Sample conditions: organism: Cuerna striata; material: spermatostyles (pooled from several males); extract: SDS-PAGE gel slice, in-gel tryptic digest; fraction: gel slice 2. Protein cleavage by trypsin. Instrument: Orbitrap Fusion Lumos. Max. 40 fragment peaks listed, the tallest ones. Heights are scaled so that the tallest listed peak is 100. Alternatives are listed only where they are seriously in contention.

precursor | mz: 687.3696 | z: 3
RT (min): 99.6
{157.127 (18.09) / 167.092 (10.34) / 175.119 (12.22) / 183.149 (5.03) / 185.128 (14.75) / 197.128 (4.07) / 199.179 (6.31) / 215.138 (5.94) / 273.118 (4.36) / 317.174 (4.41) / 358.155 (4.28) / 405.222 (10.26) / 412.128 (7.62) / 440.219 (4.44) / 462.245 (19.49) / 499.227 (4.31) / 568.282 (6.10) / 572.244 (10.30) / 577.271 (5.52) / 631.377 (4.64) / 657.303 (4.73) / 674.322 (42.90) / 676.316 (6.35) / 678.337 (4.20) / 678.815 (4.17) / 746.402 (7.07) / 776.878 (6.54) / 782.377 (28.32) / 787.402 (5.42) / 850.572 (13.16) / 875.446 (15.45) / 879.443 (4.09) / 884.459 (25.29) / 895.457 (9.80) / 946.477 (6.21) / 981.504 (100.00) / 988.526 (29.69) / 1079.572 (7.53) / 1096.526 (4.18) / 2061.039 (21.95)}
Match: AIIPLH[Carbamidomethyl]YVDPPLPDWTR (confidence 70%)
What each peak is: y8 at 981.504, y5 at 674.322, int(PLH[Carbamidomethyl]YVD) at 782.377, y7 at 884.459, y3 at 462.245, b2 at 185.128, y1 at 175.119, int(H[Carbamidomethyl]YVD) at 572.244, int(PLH[Carbamidomethyl]) at 405.222, y12++ at 776.878, int(PLH[Carbamidomethyl]Y) at 568.282, y4 at 577.271, y6 at 787.402, y5-NH3 at 657.303, y9 at 1096.526